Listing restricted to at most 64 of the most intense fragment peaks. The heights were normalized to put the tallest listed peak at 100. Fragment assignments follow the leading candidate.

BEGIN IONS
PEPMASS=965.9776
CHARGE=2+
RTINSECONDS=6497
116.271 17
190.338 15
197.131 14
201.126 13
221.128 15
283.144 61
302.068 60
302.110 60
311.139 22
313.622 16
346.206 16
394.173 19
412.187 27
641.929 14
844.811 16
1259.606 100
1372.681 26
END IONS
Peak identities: 346.21 [y(3)] | 1259.61 [y(11)] | 1372.68 [y(12)] | 311.14 [b(2)] | 412.19 [b(3)] | 394.17 [b(3)-H2O] | 283.14 [a(2)]
Candidates:
#1 YFTFLGEEEINELAQK (90%)
Modified residues: none
Explained intensity: 53%
Cleavages seen: 5 of 15
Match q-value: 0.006
Neutral mass: 1929.941 Da
Order not fixed by the main ion series: Y1-F2, G6-L13, A14-K16

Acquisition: Sample details: organism: Liquorilactobacillus hordei; strain: TMW 1.1822; material: whole culture cells; treatment: none (single culture); time: 10 hour; medium: water kefir medium. Cleavage enzyme: trypsin. Instrument: Q Exactive HF, HCD.